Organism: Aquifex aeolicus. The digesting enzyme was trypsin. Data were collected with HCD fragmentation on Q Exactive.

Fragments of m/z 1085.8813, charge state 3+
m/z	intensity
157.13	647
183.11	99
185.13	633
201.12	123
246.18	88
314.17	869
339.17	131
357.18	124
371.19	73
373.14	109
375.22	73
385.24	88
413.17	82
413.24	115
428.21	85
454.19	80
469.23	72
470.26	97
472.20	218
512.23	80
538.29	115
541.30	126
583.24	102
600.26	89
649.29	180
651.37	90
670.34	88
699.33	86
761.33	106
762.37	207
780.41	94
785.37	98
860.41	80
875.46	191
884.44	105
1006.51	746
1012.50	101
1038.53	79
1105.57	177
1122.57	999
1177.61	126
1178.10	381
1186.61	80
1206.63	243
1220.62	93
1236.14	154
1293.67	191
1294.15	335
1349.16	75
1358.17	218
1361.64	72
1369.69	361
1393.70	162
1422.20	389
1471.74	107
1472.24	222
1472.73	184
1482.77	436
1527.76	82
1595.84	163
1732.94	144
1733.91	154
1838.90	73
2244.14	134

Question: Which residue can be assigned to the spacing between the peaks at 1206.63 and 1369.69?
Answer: The gap comes to 163.06. The residue that fits is tyrosine (Y), residue mass 163.06.

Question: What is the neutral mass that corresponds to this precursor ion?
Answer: Evaluating 3 × (m/z − 1.00728) gives 3254.622 Da.

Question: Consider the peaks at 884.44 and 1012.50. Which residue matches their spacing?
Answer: The gap comes to 128.06. The residue that fits is glutamine (Q), residue mass 128.06.

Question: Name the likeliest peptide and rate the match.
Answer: AIEVGAEDVQPGEEVHIIYTVPEELYEVK (firm)

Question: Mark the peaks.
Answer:
m/z 157.13: a2
m/z 183.11: int(TV-H2O)
m/z 185.13: b2
m/z 201.12: int(TV)
m/z 246.18: y2
m/z 314.17: b3
m/z 357.18: int(EVGA)
m/z 373.14: int(GAED)
m/z 375.22: y3
m/z 385.24: a4
m/z 413.17: int(PGEE)
m/z 413.24: b4
m/z 469.23: int(PEEL)
m/z 470.26: b5
m/z 472.20: int(EDVQ)
m/z 512.23: int(PGEEV)
m/z 538.29: y4
m/z 541.30: b6
m/z 649.29: int(PGEEVH)
m/z 651.37: y5
m/z 670.34: b7
m/z 761.33: int(PEELYE)
m/z 780.41: y6
m/z 785.37: b8
m/z 884.44: b9
m/z 1006.51: y8
m/z 1012.50: b10
m/z 1105.57: y9
m/z 1122.57: y19²⁺
m/z 1177.61: y20-H2O²⁺
m/z 1178.10: y20-NH3²⁺
m/z 1186.61: y20²⁺
m/z 1206.63: y10
m/z 1236.14: y21²⁺
m/z 1293.67: y22²⁺
m/z 1294.15: b24-H2O²⁺
m/z 1349.16: y23-H2O²⁺
m/z 1358.17: y23²⁺
m/z 1369.69: y11
m/z 1393.70: y24²⁺
m/z 1422.20: y25²⁺
m/z 1471.74: y26²⁺
m/z 1472.24: y26²⁺ 13C
m/z 1482.77: y12
m/z 1527.76: y27-NH3²⁺
m/z 1595.84: y13
m/z 2244.14: y19

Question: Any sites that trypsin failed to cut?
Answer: No missed sites.